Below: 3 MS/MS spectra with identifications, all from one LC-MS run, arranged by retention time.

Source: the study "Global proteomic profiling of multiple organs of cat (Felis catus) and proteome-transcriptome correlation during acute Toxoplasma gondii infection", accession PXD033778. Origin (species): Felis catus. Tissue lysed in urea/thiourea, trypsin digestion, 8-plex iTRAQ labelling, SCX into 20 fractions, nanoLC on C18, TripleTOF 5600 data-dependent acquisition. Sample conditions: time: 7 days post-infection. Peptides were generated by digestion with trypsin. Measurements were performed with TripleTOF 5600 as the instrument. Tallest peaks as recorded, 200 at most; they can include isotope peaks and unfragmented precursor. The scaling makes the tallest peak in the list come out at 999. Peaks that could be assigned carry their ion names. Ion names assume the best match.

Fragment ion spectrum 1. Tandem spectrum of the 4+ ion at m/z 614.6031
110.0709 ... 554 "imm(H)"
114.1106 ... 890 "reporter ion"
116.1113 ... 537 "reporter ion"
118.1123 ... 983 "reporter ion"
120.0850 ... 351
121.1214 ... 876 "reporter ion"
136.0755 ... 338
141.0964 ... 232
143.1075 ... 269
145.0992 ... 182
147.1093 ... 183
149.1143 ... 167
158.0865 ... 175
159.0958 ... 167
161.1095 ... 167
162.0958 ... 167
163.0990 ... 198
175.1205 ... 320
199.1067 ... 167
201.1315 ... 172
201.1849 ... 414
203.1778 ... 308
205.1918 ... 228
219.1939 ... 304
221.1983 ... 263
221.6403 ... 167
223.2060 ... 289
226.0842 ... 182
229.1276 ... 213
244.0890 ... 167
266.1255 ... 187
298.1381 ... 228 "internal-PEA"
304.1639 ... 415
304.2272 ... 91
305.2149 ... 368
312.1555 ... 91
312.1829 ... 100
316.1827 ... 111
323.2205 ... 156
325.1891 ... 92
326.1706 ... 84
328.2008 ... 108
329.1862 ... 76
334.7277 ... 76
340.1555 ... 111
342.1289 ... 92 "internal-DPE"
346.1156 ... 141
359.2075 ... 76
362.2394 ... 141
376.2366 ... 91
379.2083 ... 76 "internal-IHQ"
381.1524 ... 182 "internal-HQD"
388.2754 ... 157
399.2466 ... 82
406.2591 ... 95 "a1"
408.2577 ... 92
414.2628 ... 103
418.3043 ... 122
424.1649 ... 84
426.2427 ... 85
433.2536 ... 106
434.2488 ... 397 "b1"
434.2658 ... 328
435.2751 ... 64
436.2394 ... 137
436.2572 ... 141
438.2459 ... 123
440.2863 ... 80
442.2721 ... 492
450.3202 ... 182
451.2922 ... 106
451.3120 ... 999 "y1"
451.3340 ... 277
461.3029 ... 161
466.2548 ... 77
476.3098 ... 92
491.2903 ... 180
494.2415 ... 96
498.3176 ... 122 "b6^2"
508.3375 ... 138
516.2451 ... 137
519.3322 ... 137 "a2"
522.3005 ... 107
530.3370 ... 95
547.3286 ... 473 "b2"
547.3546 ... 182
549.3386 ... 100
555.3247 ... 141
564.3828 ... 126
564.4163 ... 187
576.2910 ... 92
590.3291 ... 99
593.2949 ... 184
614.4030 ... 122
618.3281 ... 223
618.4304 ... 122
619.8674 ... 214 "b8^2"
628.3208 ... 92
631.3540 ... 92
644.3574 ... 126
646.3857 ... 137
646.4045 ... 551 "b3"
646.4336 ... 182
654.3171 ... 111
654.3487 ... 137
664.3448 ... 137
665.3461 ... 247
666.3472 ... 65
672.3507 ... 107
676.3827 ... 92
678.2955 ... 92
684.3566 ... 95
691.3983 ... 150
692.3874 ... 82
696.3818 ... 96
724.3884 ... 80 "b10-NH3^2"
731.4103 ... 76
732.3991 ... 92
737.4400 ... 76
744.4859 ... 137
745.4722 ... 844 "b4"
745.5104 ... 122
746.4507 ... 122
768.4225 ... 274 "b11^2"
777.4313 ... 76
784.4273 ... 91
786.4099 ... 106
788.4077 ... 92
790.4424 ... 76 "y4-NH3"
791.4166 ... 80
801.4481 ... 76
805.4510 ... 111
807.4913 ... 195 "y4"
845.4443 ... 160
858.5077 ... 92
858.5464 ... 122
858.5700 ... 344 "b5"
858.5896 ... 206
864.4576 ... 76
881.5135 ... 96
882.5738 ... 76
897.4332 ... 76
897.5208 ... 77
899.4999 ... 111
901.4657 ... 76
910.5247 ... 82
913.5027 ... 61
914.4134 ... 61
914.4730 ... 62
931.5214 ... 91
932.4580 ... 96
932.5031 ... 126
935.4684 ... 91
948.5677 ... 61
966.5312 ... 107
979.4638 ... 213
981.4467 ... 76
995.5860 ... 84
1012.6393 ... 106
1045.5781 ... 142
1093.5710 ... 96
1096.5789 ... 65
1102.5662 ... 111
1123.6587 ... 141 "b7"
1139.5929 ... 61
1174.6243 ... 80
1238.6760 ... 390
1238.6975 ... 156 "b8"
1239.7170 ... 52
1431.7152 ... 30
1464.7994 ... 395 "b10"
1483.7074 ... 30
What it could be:
1. [iTRAQ8plex]-EIVVIHQDPEALNEIK[iTRAQ8plex] (99%)
Mass error: -4.5 ppm | Intensity explained: 33% | Protein match: isoleucine--tRNA ligase (IARS1, A0ABI7X2A0) | Precursor neutral mass: 2454.383 Da | Order not fixed by the main ion series: P9-E10, N13-I15

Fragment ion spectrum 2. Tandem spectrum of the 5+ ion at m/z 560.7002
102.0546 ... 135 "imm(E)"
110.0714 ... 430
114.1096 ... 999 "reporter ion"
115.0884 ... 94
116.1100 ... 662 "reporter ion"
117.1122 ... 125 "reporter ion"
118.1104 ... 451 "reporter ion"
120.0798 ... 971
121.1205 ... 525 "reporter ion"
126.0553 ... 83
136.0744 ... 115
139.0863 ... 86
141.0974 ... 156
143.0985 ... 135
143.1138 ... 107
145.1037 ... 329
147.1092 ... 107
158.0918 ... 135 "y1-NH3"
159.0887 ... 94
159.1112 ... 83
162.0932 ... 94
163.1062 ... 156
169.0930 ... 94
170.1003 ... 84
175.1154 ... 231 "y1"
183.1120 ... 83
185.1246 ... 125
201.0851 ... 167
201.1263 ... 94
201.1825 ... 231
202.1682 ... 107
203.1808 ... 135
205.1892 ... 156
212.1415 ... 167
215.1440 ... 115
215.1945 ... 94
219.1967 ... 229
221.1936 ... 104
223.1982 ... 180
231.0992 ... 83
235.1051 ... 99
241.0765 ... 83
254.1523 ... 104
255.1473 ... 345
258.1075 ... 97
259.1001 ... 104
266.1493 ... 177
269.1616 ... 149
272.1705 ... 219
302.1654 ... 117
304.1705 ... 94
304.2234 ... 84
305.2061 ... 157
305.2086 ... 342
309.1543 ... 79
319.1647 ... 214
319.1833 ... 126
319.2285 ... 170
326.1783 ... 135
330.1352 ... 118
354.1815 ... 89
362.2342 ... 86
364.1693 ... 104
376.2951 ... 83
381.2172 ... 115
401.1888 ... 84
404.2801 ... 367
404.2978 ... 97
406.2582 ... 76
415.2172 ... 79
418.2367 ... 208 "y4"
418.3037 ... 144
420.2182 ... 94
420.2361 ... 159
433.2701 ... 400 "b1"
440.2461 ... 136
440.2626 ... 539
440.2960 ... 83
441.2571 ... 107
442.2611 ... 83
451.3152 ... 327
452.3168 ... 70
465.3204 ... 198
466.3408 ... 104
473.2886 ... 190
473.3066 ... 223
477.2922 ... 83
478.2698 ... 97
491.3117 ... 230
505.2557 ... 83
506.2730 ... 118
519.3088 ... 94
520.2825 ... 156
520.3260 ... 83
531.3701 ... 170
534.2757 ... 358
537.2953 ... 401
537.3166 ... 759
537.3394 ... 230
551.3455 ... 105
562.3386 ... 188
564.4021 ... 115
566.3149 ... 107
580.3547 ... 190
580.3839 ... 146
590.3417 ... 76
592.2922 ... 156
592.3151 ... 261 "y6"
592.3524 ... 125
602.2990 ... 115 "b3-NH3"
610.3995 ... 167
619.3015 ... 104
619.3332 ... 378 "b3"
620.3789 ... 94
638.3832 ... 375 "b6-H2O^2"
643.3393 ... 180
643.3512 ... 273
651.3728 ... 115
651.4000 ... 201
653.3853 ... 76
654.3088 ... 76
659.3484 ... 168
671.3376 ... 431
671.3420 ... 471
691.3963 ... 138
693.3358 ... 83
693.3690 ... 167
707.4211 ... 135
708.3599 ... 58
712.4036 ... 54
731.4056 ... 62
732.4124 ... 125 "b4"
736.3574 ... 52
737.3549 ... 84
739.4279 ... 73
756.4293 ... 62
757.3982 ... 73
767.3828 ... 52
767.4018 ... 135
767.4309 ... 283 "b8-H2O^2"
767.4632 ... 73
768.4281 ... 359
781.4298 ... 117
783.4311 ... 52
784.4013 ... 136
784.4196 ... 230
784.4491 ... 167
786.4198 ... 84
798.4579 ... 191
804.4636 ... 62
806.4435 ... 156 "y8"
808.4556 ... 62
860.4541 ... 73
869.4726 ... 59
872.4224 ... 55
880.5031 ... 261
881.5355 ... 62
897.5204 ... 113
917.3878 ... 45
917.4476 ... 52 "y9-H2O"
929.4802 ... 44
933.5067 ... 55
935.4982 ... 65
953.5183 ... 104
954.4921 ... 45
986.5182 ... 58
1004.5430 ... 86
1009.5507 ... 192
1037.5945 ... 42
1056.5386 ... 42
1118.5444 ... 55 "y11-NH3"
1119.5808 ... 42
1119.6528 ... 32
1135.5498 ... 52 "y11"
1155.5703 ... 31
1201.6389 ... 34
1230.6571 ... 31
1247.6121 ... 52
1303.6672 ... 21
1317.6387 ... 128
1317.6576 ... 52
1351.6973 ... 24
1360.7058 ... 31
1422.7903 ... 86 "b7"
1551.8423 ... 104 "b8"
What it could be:
1. [iTRAQ8plex]-QADLEK[iTRAQ8plex]EELAEELTSSVSGR (90%)
Mass error: -4.0 ppm | Intensity explained: 20% | Protein match: Myosin heavy chain 11 (MYH11, A0ABI7XLU1) | Precursor neutral mass: 2798.465 Da | Order not fixed by the main ion series: A2-D3, E5-E7, A10-E12, L13-T14, V17-G19

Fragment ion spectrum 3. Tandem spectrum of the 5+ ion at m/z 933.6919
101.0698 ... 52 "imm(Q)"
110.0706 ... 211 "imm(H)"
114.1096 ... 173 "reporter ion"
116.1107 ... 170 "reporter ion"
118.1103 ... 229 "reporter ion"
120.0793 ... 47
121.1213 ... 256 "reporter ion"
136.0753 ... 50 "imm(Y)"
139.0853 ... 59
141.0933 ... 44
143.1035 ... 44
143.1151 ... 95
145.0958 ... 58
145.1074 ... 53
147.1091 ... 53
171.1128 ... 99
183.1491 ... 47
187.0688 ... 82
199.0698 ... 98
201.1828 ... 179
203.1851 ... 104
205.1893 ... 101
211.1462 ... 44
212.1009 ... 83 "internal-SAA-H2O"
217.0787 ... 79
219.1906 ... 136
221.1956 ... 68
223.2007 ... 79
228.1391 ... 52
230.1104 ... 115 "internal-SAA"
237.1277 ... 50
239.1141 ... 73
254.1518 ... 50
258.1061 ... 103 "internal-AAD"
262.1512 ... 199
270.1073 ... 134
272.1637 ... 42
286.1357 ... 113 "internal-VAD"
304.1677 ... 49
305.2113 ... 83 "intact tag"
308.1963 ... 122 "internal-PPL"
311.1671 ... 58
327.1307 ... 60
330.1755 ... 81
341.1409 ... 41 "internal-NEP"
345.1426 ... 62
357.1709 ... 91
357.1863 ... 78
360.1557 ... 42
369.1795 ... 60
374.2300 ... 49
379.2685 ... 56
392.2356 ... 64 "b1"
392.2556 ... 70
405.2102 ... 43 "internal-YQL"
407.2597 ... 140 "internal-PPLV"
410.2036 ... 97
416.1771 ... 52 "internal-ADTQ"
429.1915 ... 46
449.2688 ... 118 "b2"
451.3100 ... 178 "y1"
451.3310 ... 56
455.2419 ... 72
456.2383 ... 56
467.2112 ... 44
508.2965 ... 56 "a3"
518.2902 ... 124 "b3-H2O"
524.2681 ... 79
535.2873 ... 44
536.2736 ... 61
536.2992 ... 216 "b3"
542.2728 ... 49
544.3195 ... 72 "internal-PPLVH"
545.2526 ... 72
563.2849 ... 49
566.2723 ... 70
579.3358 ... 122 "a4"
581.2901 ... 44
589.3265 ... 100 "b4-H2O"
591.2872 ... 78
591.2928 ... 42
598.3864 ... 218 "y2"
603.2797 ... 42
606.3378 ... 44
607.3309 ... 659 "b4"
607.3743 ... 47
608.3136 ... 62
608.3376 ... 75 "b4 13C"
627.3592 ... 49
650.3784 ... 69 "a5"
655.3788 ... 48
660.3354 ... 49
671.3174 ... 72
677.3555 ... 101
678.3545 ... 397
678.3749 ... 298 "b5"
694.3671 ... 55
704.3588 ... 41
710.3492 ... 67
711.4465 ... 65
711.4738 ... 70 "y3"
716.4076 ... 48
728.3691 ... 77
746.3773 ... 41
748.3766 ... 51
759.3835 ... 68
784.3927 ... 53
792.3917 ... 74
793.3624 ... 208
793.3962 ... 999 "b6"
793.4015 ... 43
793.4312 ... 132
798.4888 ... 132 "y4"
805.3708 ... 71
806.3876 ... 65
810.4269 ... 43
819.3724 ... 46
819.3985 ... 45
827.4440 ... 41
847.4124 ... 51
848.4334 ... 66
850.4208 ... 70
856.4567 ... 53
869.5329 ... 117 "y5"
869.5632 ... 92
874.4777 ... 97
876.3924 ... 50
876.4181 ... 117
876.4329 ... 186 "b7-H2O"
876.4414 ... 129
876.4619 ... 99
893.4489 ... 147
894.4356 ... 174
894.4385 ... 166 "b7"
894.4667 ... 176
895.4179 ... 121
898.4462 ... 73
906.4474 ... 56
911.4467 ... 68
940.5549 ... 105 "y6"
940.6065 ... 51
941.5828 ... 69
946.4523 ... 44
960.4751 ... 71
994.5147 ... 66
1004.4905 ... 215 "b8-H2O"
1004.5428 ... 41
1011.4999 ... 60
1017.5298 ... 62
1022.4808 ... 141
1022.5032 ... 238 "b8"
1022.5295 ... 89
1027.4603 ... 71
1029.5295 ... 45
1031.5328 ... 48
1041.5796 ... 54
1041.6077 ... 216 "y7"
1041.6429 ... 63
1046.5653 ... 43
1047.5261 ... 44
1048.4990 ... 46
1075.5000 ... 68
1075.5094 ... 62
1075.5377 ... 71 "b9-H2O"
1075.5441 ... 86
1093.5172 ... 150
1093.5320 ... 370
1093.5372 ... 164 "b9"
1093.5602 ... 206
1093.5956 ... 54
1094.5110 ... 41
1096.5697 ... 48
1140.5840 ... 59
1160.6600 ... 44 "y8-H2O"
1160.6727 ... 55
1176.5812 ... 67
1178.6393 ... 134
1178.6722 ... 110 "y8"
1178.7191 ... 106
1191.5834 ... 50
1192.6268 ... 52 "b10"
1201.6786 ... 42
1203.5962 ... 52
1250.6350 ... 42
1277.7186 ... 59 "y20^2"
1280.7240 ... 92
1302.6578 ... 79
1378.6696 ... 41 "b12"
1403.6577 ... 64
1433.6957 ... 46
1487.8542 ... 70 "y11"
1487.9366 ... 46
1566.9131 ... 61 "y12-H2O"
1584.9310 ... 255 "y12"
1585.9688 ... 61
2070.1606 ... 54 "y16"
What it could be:
1. [iTRAQ8plex]-SGSAADTQAVADAVTYQLGFHSIELNEPPLVHTAASLFK[iTRAQ8plex] (90%)
Mass error: -3.3 ppm | Intensity explained: 42% | Protein match: proteasome endopeptidase complex (PSMB6, A0ABI7ZXK9) | Precursor neutral mass: 4663.423 Da | Order not fixed by the main ion series: A11-D12, A13-G19, F20-I23, E24-E27, P29-V31